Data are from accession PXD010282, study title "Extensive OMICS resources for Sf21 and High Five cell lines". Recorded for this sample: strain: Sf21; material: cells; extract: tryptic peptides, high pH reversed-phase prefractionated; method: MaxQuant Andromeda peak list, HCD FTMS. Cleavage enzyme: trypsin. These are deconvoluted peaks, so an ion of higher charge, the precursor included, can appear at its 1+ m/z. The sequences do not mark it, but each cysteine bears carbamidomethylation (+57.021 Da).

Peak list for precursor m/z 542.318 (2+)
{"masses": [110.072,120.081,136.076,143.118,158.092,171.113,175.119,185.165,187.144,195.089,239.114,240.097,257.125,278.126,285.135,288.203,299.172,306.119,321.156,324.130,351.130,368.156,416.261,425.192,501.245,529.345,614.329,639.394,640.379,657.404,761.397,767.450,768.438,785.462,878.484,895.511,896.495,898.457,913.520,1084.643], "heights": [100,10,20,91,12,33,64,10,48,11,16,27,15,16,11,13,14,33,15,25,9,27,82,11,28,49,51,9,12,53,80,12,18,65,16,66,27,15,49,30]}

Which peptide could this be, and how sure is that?
1) AVQQQIGALR (very strong)

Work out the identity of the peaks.
| m/z | ion |
|---|---|
| 143.118 | a2+ |
| 158.092 | y1-NH3+ |
| 171.113 | b2+ |
| 175.119 | y1+ |
| 257.125 | internal-QQ |
| 288.203 | y2+ |
| 299.172 | b3+ |
| 416.261 | y4+ |
| 529.345 | y5+ |
| 640.379 | y6-NH3+ |
| 657.404 | y6+ |
| 768.438 | y7-NH3+ |
| 785.462 | y7+ |
| 896.495 | y8-NH3+ |
| 913.520 | y8+ |

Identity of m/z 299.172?
Identity of m/z 299.172: b3+ - the first 3 residues (AVQ), charge 1+.

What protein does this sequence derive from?
von Willebrand factor A domain-containing protein 8 (LOC118268963, A0A9R0EYY8, Spodoptera frugiperda), residues 1134 to 1143 (other genes whose proteins hold it: 2).